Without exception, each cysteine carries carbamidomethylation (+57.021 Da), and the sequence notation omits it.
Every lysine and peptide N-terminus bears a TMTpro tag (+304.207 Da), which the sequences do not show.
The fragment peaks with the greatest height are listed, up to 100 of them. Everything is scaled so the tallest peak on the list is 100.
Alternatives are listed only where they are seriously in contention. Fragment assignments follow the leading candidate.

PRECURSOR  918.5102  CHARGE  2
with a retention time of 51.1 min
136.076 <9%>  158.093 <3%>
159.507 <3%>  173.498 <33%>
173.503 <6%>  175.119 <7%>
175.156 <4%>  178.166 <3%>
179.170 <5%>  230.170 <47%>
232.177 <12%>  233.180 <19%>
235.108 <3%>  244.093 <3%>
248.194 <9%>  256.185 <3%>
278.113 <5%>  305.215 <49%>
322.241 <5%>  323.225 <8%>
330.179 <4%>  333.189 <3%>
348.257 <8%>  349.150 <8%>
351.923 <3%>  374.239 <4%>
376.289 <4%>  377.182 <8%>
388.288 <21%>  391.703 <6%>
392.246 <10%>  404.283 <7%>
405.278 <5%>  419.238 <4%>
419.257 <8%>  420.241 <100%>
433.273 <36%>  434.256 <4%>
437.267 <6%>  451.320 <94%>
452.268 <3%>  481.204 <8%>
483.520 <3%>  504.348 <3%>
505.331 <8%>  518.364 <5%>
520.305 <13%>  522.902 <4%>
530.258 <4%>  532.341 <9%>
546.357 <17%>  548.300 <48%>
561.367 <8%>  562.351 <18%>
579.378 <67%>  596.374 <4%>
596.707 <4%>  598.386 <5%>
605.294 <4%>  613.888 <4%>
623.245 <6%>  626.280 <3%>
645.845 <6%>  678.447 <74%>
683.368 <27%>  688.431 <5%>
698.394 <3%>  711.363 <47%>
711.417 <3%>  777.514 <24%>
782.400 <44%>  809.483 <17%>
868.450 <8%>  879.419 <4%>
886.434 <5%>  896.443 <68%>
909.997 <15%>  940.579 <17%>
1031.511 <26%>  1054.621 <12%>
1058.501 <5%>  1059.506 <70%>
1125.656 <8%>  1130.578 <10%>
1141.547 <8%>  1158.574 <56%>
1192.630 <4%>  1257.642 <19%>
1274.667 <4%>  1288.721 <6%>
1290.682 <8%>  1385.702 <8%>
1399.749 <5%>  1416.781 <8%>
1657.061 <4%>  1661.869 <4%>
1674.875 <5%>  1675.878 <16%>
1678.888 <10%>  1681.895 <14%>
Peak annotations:
| m/z | ion |
|---|---|
| 451.320 | y1 |
| 579.378 | y2 |
| 678.447 | y3 |
| 777.514 | y4 |
| 940.579 | y5 |
| 1054.621 | y6 |
| 1125.656 | y7 |
| 1288.721 | y8 |
| 1416.781 | y9 |
| 420.241 | b1 |
| 548.300 | b2 |
| 711.363 | b3 |
| 782.400 | b4 |
| 896.443 | b5 |
| 1059.506 | b6 |
| 1158.574 | b7 |
| 1257.642 | b8 |
| 1385.702 | b9 |
| 561.367 | y2-H2O |
| 562.351 | y2-NH3 |
| 1399.749 | y9-NH3 |
| 879.419 | b5-NH3 |
| 1141.547 | b7-NH3 |
| 392.246 | a1 |
| 520.305 | a2 |
| 683.368 | a3 |
| 868.450 | a5 |
| 1031.511 | a6 |
| 1130.578 | a7 |
| 909.997 | precursor-NH3^2 |
| 235.108 | YA internal |
| 278.113 | NY internal |
| 349.150 | YAN internal |
| 377.182 | NYV internal |
| 136.076 | imm Y |
| 305.215 | cleaved tag |
Match: DQYANYVVQK (99%)
PTMs: only the fixed ones
Calculated monoisotopic mass: 1835.0074 Da
Mass error: -0.9 ppm
Share of listed intensity explained: 67%
Bond coverage: 9 of 9
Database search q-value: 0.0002
Neutral mass: 1835.006 Da
Order not fixed by the main ion series: none

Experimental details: Sample: Rattus norvegicus. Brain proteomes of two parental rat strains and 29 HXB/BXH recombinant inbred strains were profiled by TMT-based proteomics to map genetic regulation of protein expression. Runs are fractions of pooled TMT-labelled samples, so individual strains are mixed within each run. Experimental condition: material: whole brain. enzyme=trypsin. The measurements used Orbitrap Fusion as the mass spectrometer and HCD for fragmentation.